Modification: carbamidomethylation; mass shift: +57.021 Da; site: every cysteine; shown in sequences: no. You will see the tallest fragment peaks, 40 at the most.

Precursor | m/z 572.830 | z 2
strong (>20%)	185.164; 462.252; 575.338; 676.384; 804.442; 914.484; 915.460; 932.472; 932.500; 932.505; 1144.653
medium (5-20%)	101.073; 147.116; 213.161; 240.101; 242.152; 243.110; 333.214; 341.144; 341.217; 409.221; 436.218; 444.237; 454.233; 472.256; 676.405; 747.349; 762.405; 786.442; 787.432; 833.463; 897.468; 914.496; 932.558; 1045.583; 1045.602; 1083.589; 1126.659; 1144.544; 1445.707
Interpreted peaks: y3+ +SVK (333.214), y4+ +E (462.252), y5+ +L (575.338), y6+ +T (676.384), y7+ +Q (804.442), y8+ +Q (932.505), y9+ +I (1045.583), b2+ +VI (213.161), b3+ +Q (341.217), y4-H2O+ (444.237), y7-H2O+ (786.442), y7-NH3+ (787.432), y8-H2O+ (914.496), y8-NH3+ (915.460), a2+ (185.164), parent+ (1144.653)
Possible peptides:
- VIQQTLESVK	0.99
Monoisotopic mass: 1143.6499 Da; Backbone bonds with an ion: 7 of 9; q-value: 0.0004; Neutral mass: 1143.645 Da; Order not shown by the fragments: S8-K10

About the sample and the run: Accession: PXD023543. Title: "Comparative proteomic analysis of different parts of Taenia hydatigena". The biological source of the sample is Taenia hydatigena. The sample was digested using trypsin. The instrument in this experiment was TripleTOF 5600.